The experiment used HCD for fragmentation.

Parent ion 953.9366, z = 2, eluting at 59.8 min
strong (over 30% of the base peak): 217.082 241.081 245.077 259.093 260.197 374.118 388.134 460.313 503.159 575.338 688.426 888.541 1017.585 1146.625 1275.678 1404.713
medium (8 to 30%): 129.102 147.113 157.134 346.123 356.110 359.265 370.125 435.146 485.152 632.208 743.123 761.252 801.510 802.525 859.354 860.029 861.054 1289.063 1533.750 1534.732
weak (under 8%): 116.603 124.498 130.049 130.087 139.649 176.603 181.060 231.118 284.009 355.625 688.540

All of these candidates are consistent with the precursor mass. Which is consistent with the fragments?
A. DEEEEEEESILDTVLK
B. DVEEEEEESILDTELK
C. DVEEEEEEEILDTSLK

A, which is DEEEEEEESILDTVLK. Matched b and y ions: 18 for A, 2 for B and 2 for C.

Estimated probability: 0.99
Assigned peaks:
y1-H2O 129.102
y1-NH3 130.087
y1 147.113
a2 217.082
int. EE-H2O 241.081
b2 245.077
int. EE 259.093
y2 260.197
a3 346.123
b3-H2O 356.110
y3 359.265
int. EEE-H2O 370.125
b3 374.118
int. EEE 388.134
y4 460.313
b4-H2O 485.152
b4 503.159
y5 575.338
b5 632.208
y6 688.426
b6 761.252
y7 801.510
y8 888.541
y9 1017.585
y10 1146.625
y11 1275.678
y12 1404.713
y13 1533.750